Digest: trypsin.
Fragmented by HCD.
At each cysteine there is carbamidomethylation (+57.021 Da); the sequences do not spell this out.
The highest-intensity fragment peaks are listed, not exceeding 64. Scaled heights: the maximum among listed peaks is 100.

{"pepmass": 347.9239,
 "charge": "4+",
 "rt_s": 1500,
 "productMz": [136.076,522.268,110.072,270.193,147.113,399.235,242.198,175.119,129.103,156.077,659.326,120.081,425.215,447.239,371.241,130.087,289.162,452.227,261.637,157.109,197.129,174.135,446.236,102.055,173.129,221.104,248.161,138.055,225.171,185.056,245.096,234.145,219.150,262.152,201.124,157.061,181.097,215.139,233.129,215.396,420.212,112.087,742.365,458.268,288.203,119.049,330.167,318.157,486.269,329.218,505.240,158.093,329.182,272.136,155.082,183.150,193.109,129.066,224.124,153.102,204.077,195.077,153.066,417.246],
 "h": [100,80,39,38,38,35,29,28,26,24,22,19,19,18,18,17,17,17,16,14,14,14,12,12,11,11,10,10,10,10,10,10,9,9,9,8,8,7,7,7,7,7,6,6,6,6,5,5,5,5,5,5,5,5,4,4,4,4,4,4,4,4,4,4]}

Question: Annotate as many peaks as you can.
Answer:
- y1 +R, 175.12
- y2 +S, 262.15
- y3 +Y, 425.22
- y4 +P, 522.27
- y4++, 261.64
- y5 +H, 659.33
- y5++, 330.17
- b2 +RI, 270.19
- b3 +E, 399.24
- b4 +S, 486.27
- y1-H2O, 157.11
- y1-NH3, 158.09
- y4-NH3, 505.24
- y6-CH4SO, 742.37
- a2, 242.20
- a3, 371.24
- internal PM(+15.99), 245.10
- imm E, 102.06
- imm H, 110.07
- imm R-NH3, 112.09
- imm Y, 136.08

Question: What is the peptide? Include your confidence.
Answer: RIESPM(+15.99)HPYSR (confidence 99%)